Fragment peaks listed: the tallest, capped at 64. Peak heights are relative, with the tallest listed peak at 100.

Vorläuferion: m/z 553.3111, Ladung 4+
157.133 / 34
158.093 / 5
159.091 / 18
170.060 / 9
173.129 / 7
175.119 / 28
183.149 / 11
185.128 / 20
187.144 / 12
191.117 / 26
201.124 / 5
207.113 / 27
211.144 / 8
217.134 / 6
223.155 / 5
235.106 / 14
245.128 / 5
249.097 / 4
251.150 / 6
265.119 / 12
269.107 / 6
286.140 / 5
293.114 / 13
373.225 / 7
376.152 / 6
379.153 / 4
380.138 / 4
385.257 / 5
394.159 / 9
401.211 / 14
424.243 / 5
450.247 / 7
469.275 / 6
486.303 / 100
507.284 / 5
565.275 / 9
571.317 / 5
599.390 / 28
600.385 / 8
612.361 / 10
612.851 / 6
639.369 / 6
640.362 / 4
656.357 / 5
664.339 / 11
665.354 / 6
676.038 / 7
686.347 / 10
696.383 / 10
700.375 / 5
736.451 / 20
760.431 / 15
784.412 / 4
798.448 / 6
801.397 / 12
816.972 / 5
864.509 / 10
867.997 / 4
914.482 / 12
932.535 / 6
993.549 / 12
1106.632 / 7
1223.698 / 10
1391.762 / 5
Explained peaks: 157.13 (a2), 158.09 (y1-NH3), 175.12 (y1), 183.15 (int IP-CO), 185.13 (b2), 207.11 (int AY-CO), 211.14 (int IP), 223.16 (int HI-CO), 235.11 (int AY), 251.15 (int HI), 265.12 (int YE-CO), 286.14 (int DGL), 293.11 (int YE), 376.15 (int YET-H2O), 394.16 (int YET), 424.24 (y7-NH3++), 469.28 (y4-NH3), 486.30 (y4), 507.28 (y13+++), 599.39 (y5), 665.35 (b12-NH3++), 676.04 (y17+++), 696.38 (y12++), 736.45 (y6), 760.43 (y13++), 816.97 (y14++), 864.51 (y7), 993.55 (y8), 1106.63 (y9), 1391.76 (y12)
Leading candidate: IAYETIKDGLLEQHIPTIR (prob. 99%)
Modifications: none; Molecular formula: C100H164N26O30; Theoretical neutral mass: 2209.2107 Da; Error: +2.1 ppm; Matched intensity: 62%; Bond coverage: 11 of 18; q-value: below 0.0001; Organism: Cupriavidus metallidurans; Observed mass: 2209.215 Da; Stretches of unproven order: I1-A2, Y3-T5, D8-L10, P16-I18

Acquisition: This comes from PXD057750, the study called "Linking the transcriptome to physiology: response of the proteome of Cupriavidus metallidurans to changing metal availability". Material from Cupriavidus metallidurans CH34 was analysed. Conditions of this sample: medium: Tris-buffered mineral salt medium with sodium gluconate. The digest was prepared with trypsin. MS instrument: Orbitrap Exploris 480 | fragmentation: HCD.